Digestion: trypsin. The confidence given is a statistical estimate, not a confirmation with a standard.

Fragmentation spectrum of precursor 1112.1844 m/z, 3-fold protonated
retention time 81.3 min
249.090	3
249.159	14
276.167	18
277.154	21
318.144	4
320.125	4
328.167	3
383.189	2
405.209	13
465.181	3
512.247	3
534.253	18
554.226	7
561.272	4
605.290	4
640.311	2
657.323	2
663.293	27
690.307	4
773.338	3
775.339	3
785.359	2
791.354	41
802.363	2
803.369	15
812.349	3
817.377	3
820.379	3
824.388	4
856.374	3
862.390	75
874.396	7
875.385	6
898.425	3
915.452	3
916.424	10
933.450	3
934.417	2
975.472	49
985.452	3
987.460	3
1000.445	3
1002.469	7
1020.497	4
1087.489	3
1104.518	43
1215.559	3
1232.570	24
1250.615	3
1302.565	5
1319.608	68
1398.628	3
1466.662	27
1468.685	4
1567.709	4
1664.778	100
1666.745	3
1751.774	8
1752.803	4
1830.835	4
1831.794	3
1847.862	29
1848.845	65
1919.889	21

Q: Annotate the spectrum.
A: y2 (276.167); y3 (405.209); y4 (534.253); y5 (663.293); y6 (791.354); y7 (862.390); y8 (975.472); y9 (1104.518); y10 (1232.570); y11 (1319.608); y12 (1466.662); y13 (1567.709); y14 (1664.778); y15 (1751.774); y16 (1848.845); y17 (1919.889); b2 (277.154); b5 (605.290); b7 (820.379); b8 (933.450); b9 (1020.497); y6-H2O (773.338); y9-NH3 (1087.489); y10-NH3 (1215.559); y11-NH3 (1302.565); y14-NH3++ (824.388); y16-H2O (1830.835); b7-H2O (802.363); b7-NH3 (803.369); b8-H2O (915.452); b8-NH3 (916.424); b11-H2O (1250.615); b12-NH3 (1398.628); b13-H2O (1468.685); a2 (249.159); int. TM(+15.99) (249.090); int. TM(+15.99)A (320.125); int. PSPT (383.189); int. PTFSQE (690.307)

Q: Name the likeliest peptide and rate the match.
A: {"YLVNDNTLSFTM(+15.99)APSPTFSQELAQEEETR": "high, 99%"}

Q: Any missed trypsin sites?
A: No, none.

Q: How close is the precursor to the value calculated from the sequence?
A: The m/z calculates to 1112.1855, so the error is -1.0 ppm.

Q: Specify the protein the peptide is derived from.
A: Presequence protease, mitochondrial (SMACR_03968, A0A8S9A362), residues 478 to 506.